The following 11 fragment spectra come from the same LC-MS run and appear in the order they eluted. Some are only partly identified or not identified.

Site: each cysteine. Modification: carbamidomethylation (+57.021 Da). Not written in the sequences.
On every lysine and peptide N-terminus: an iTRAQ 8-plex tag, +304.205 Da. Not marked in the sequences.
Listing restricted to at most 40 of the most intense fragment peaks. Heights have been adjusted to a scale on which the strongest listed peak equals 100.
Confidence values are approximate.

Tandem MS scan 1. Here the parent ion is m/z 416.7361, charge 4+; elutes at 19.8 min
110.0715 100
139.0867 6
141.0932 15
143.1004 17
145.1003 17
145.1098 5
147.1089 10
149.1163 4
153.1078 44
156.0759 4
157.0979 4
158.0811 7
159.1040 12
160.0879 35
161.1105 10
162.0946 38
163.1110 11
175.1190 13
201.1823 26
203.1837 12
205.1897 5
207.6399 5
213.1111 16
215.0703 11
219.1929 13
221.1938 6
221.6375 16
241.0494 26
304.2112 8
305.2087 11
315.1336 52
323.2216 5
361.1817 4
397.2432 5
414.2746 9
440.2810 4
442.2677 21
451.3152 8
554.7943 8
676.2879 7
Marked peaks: 110.0715 immonium H; 221.6375 b1++; 304.2112 y2++; 305.2087 whole tag; 397.2432 y4++; 414.2746 a1; 442.2677 b1; 451.3152 y1; 554.7943 y7++
ID: HIAEDADRK with an M+1 precursor, 50%

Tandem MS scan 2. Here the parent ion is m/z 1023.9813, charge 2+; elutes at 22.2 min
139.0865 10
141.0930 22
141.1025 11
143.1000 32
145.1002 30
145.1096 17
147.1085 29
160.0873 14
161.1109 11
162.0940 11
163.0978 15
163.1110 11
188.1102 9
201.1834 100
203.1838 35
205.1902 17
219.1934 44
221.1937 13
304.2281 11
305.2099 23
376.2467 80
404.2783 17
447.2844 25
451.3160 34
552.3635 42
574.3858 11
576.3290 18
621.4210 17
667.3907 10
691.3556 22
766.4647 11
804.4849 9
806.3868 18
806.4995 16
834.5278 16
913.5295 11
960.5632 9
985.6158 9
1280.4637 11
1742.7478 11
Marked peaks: 305.2099 whole tag; 376.2467 b1; 447.2844 b2; 451.3160 y1; 552.3635 y2; 576.3290 b3; 667.3907 y3; 691.3556 b4; 766.4647 y4; 806.3868 b5
ID: AAEDDEDDDVDTK with an M+1 precursor, 99%
Modified residues: only the fixed ones | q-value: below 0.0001 | Protein's organism: Homo sapiens | Order not fixed by the main ion series: E6-D9

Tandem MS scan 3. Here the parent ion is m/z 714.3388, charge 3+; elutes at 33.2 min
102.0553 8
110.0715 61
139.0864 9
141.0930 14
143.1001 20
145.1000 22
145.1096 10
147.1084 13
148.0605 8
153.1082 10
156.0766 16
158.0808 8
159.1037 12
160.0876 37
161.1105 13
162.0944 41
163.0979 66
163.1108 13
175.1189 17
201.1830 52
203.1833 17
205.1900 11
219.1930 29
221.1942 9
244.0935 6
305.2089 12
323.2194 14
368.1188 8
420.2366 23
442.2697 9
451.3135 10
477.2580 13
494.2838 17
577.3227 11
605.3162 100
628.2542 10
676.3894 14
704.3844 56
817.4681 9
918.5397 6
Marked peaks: 102.0553 immonium E; 110.0715 immonium H; 148.0605 y1; 305.2089 whole tag; 368.1188 internal-HDD; 420.2366 b1; 477.2580 b2; 577.3227 a3; 605.3162 b3; 628.2542 y5; 676.3894 a4; 704.3844 b4; 817.4681 b5
ID: DGQVINETSQHHDDLE, 85%
Modified residues: only the fixed ones | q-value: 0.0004 | Protein's organism: Homo sapiens | Order not fixed by the main ion series: N6-H11, H12-L15

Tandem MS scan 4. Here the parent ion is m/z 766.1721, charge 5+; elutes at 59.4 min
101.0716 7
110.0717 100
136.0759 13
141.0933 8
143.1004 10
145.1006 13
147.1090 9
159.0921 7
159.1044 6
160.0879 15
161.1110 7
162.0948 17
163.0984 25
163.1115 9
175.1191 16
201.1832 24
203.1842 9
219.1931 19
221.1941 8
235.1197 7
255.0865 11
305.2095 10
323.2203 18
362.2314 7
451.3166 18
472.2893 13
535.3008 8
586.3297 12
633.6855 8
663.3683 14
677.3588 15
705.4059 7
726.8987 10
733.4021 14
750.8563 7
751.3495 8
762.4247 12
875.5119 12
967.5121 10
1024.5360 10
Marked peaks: 110.0717 immonium H; 175.1191 y1; 235.1197 internal-PH; 362.2314 b1; 472.2893 y4; 535.3008 b8++; 586.3297 y5; 677.3588 b10++; 705.4059 b4; 726.8987 b11++; 733.4021 y6; 750.8563 y14++; 762.4247 b5; 875.5119 b6; 967.5121 y8; 1024.5360 y9
ID: GLTEGLHGFHVHEFGDNTAGCTSAGPHFNPLSR with an M+3 precursor, 85%
Modified residues: only the fixed ones | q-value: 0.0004 | Protein's organism: Homo sapiens | Order not fixed by the main ion series: L2-E4, H7-G8, F9-H10, H12-A19, G20-A24, P26-H27, P30-S32

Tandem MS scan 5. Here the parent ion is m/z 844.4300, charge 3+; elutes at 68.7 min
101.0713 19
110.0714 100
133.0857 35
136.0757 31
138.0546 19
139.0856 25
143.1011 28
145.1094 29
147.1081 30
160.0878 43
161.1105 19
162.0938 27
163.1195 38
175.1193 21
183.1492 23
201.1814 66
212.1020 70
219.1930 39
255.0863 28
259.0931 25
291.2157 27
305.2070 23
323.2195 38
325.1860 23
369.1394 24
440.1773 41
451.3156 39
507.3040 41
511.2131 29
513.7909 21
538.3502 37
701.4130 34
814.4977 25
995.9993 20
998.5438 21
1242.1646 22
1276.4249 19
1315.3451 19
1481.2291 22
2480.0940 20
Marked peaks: 136.0757 immonium Y; 451.3156 y1; 507.3040 b2; 538.3502 y2; 701.4130 b4; 814.4977 y4
ID: TTPPM[Oxidation]LDSDGSFFLYSK with an M+1 precursor, 60% or TTP[Oxidation]PMLDSDGSFFLYSK with an M+1 precursor, 10% or TTPP[Oxidation]MLDSDGSFFLYSK with an M+1 precursor, 10%
Same sequence; the site is what is uncertain.

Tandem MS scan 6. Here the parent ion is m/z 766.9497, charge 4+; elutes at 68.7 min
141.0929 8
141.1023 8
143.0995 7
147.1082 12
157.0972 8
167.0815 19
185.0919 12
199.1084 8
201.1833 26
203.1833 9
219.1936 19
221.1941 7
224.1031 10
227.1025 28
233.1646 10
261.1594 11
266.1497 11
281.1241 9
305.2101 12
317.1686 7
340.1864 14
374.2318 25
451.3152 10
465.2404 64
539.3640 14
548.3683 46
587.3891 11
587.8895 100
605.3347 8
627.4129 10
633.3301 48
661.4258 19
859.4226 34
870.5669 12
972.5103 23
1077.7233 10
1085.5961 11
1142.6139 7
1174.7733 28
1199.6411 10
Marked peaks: 157.0972 internal-PS-CO; 167.0815 internal-PS-H2O; 185.0919 internal-PS; 199.1084 internal-PE-CO; 227.1025 internal-PE; 233.1646 internal-FL-CO; 261.1594 internal-FL; 266.1497 internal-PAP; 305.2101 whole tag; 340.1864 internal-PEL; 451.3152 y1; 465.2404 b1; 539.3640 y4++; 548.3683 y2; 587.8895 y5++; 605.3347 a3; 627.4129 internal-PPK; 633.3301 b3; 661.4258 y6++; 859.4226 b5; 972.5103 b6; 1077.7233 y4; 1085.5961 b7; 1142.6139 b8; 1174.7733 y5; 1199.6411 b9
ID: CPAPELLGGPSVFLFPPKPK with an M+1 precursor, 99%
Modified residues: only the fixed ones | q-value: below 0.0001 | Order not fixed by the main ion series: P2-A3, P4-E5, P10-L14, P17-K18

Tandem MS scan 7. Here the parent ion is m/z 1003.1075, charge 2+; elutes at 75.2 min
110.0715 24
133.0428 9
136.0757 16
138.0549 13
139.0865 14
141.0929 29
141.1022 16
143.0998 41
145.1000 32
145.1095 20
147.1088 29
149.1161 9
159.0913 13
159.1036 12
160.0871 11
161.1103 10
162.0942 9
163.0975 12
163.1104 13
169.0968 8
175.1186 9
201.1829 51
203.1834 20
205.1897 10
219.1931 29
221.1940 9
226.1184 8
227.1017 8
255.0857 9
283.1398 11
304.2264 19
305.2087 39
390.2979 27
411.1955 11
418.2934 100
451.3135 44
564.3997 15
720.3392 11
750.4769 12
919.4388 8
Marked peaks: 159.0913 immonium W; 283.1398 internal-PAN; 390.2979 a1; 411.1955 internal-PANQ; 418.2934 b1; 451.3135 y1; 564.3997 y2; 750.4769 y3
ID: IPANQLAELWLK with an M+1 precursor, 40%

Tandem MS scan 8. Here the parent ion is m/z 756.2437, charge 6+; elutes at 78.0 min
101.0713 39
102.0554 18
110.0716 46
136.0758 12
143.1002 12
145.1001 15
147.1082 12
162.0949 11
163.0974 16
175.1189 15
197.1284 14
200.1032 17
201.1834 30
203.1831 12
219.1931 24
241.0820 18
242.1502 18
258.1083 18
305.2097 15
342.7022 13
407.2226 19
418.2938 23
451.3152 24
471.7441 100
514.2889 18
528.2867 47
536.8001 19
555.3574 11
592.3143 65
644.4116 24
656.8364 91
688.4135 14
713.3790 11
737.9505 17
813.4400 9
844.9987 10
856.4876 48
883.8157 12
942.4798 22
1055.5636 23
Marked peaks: 101.0713 immonium Q; 102.0554 immonium E; 110.0716 immonium H; 175.1189 y1; 200.1032 internal-QA; 242.1502 internal-IQ; 258.1083 internal-QE; 305.2097 whole tag; 342.7022 b3++; 407.2226 b4++; 418.2938 b1; 471.7441 b5++; 528.2867 b6++; 555.3574 b2; 592.3143 b7++; 644.4116 y6; 656.8364 b8++; 688.4135 y10++; 713.3790 b9++; 737.9505 y11++; 813.4400 b4; 844.9987 y13++; 856.4876 y8; 942.4798 b5; 1055.5636 b6
ID: LHEEEIQELQAQIQEQHVQIDVDVSKPDLTAALR with an M+1 precursor, 85%
Modified residues: only the fixed ones | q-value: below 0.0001 | Protein's organism: Homo sapiens | Order not fixed by the main ion series: Q10-D21, V22-D23, S25-K26, P27-D28, L29-L33

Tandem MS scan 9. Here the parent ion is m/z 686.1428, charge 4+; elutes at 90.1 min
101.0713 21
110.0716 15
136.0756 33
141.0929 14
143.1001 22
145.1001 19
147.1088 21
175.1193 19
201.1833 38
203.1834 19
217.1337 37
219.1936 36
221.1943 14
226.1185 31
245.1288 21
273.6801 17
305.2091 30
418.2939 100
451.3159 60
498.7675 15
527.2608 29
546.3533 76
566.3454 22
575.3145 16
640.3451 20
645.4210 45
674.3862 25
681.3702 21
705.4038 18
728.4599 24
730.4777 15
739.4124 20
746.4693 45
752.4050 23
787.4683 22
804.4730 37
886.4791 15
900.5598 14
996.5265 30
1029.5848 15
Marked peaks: 101.0713 immonium Q; 217.1337 internal-PF-CO; 245.1288 internal-PF; 305.2091 whole tag; 418.2939 b1; 451.3159 y1; 498.7675 y6++; 527.2608 internal-PPGFQ; 546.3533 b2; 566.3454 y2; 640.3451 internal-PPGFQL; 645.4210 b3; 681.3702 y3; 728.4599 b4-H2O; 746.4693 b4; 752.4050 y4; 996.5265 y6
ID: IQVTPPGFQLVFLPFADDK with an M+1 precursor, 98%
Modified residues: only the fixed ones | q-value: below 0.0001 | Protein's organism: Homo sapiens | Order not fixed by the main ion series: P5-L13, P14-F15

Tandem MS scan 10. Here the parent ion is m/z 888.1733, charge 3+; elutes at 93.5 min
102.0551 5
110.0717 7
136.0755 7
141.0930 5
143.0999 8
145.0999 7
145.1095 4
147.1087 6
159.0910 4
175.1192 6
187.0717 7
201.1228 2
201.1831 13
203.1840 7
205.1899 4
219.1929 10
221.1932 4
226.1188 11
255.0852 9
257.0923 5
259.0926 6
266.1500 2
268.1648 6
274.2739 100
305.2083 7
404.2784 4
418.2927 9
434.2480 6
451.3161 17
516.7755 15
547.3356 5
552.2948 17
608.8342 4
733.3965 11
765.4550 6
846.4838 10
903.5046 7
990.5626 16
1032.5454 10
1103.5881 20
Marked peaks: 102.0551 immonium E; 159.0910 immonium W; 434.2480 b1; 451.3161 y1; 547.3356 b2; 733.3965 b4; 765.4550 y3; 846.4838 b5; 903.5046 b6; 990.5626 y5; 1032.5454 b7; 1103.5881 b8
ID: EIADLGEALATAVIPQWQK with an M+1 precursor, 99%
Modified residues: only the fixed ones | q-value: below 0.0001 | Protein's organism: Homo sapiens | Order not fixed by the main ion series: A3-D4, L9-I14, P15-Q16, W17-Q18

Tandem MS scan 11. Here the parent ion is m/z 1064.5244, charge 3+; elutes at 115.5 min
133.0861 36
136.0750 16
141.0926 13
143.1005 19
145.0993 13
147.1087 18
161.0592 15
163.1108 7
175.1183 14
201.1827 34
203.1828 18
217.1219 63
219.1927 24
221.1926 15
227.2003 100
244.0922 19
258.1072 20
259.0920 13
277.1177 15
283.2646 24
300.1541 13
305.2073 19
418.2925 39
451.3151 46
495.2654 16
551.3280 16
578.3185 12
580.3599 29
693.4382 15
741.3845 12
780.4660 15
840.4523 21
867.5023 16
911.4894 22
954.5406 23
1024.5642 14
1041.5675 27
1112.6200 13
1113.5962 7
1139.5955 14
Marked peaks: 136.0750 immonium Y; 300.1541 internal-ALD; 418.2925 b1; 451.3151 y1; 578.3185 b2; 580.3599 y2; 693.4382 y3; 741.3845 b3; 780.4660 y4; 840.4523 b4; 867.5023 y5; 911.4894 b5; 954.5406 y6; 1024.5642 b6; 1041.5675 y7; 1139.5955 b7
ID: LCYVALDFEQ[Deamidated]EMAMAASSSSLEK with an M+2 precursor, 45% or LCYVALDFEQEMAMAASSSSLEK with an M+3 precursor, 45%
Either deamidation, or the instrument picked a heavier isotope.
Protein's organism: Homo sapiens

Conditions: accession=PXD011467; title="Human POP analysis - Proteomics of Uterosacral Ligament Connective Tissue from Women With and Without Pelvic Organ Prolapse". The origin of the sample is Homo sapiens. Sample details: material: uterosacral ligament connective tissue. The protein sample was treated with trypsin for digestion. Instrument for these spectra: Q Exactive.